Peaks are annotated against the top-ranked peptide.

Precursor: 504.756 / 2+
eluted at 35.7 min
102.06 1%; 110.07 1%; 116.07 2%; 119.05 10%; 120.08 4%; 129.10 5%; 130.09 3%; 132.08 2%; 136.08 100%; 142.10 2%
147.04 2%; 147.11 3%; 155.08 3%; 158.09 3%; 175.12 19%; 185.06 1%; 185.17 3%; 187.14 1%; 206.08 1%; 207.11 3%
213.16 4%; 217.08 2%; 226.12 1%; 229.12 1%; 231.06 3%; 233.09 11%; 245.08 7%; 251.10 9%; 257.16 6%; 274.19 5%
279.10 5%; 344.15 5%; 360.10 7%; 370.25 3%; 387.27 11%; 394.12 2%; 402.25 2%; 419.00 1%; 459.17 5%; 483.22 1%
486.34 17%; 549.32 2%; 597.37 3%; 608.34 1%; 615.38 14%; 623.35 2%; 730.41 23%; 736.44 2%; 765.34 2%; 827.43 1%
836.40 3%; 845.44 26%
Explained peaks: y1 +R = 175.12, y2 +V = 274.19, y3 +I = 387.27, y4 +V = 486.34, y5 +E = 615.38, y6 +D = 730.41, y7 +D = 845.44, b2 +YD = 279.10, b3 +D = 394.12, y1-NH3 = 158.09, y2-NH3 = 257.16, y3-NH3 = 370.25, y5-H2O = 597.37, y7-H2O = 827.43, a2 = 251.10, int VI-CO = 185.17, int VI = 213.16, int DE-CO = 217.08, int EV = 229.12, int DD = 231.06, int DE = 245.08, int DEV = 344.15, int DDE = 360.10, int DDEV = 459.17, E immonium = 102.06, Y immonium = 136.08
Sequences that fit:
1. YDDEVIVR (confident, 99%)
Modified residues: none | Explained intensity: 80% | Cleavages seen: 7 of 7 | Observed mass: 1007.497 Da | Order not fixed by the main ion series: none

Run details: Recorded for this sample: material: cell pellet. Digestion of the proteins employed trypsin. Instrument of acquisition: Q Exactive.